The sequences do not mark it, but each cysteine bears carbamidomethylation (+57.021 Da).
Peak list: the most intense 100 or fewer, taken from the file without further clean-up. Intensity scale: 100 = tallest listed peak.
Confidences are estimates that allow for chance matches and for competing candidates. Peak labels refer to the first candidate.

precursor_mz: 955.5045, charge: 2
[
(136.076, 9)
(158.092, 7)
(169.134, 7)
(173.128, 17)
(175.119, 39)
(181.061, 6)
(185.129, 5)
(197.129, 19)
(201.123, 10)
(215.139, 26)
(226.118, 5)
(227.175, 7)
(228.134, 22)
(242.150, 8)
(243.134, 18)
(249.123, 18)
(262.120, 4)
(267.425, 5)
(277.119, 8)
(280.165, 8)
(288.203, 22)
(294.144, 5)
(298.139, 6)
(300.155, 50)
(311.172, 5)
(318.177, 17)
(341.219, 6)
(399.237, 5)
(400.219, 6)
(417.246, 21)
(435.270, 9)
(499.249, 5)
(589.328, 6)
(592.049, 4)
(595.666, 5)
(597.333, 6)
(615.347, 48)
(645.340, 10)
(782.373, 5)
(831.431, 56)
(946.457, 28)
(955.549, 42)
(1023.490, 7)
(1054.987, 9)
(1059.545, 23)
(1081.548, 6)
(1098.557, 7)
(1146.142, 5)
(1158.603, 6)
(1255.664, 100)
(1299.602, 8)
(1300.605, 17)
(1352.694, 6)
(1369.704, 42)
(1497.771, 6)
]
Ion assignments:
y1	175.119
y2	288.203
y3	417.246
y5	589.328
y7	831.431
y8	946.457
y9	1059.545
y10	1158.603
y11	1255.664
y12	1369.704
y13	1497.771
b3	300.155
y1-NH3	158.092
y3-H2O	399.237
y3-NH3	400.219
int. PV-CO	169.134
int. PV	197.129
int. EL-CO	215.139
int. LL	227.175
int. LQ	242.150
int. EL	243.134
int. NPV	311.172
Proposed peptides:
  ADLLQNPVLDNQTAELR - 99%
Elemental formula: C81H136N24O29
Error: +2.1 ppm
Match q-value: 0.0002
Protein match: Tricalbin-3 (TCB3, Q03640)
Protein positions: 584-600
Neutral mass: 1908.994 Da

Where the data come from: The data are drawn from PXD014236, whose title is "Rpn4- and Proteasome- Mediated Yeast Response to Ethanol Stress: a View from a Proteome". Organism: Saccharomyces cerevisiae. Cells lysed by sonication in ProteaseMAX, reduced, alkylated, trypsin digested, desalted on Oasis HLB. Nano LC C18 (120 min gradient) on Q Exactive HF, DDA top 15. Sample conditions: medium: YPD. For digestion, trypsin was used. Recorded on Q Exactive HF.